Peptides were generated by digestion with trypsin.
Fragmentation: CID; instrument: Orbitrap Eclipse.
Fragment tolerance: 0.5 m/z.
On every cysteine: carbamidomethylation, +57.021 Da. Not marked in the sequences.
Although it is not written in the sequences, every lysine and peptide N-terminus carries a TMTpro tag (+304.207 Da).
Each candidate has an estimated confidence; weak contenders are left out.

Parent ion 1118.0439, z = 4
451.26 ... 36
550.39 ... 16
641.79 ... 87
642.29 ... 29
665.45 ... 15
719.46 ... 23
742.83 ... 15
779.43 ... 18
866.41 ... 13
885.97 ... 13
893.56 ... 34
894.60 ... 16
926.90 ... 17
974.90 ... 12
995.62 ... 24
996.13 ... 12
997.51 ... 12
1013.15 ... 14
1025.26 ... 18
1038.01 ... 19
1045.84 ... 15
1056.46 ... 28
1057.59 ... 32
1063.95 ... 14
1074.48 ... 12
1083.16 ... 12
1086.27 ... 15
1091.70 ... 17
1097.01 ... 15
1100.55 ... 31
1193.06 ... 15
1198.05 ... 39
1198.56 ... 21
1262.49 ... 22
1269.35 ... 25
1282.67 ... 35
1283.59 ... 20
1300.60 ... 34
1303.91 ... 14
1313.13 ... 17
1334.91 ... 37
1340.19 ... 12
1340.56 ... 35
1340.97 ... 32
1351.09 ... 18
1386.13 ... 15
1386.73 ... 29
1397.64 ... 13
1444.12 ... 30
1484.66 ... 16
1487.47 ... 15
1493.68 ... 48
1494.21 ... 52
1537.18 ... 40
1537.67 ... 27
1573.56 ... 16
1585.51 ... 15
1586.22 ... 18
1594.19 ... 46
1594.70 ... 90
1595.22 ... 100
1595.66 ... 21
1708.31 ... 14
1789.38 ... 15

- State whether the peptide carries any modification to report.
  Yes. To be listed: oxidation on M17.

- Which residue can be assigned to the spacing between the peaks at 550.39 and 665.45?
  The step is 115.06; aspartate (D) has residue mass 115.03 and matches it.

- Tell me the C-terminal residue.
  K = lysine.

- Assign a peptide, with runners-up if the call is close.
  TTIVFENSEATGNTTGM[Oxidation]PHTLTFDVSDPEYNNDVK (confidence 99%)

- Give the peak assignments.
  1594.70	b27(2+)
641.79	y8(2+)
1493.68	b25(2+)
1537.18	y25(2+) or b26(2+)
1198.05	y18(2+)
451.26	y1
1282.67	y8
1300.60	y20(2+)
893.56	y5
1444.12	b24(2+)
1056.46	y6
995.62	b6
719.46	b4
1262.49	b21(2+) or y19-18(2+)
1283.59	y8 M+1
1038.01	b17(2+)
1351.09	y21(2+)
779.43	y4
1025.26	y25(3+)
1313.13	b22(2+)
1091.70	b7-18
550.39	y2
1484.66	y10
894.60	y5 M+1
1585.51	b27-18(2+)
742.83	y10(2+)
1386.13	b23(2+)
665.45	y3
1303.91	b22-18(2+)
866.41	b5
1397.64	y9

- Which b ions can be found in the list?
  b4, b5, b6, b17, b22, b23, b24, b25 and b27.

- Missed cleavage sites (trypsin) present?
  No missed sites.

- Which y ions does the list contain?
  y1, y2, y3, y4, y5, y6, y8, y9, y10, y18, y20, y21 and y25.

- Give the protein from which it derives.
  Glycosyl hydrolase (KY5_7052c, A0A291QJS6), residues 70 to 104.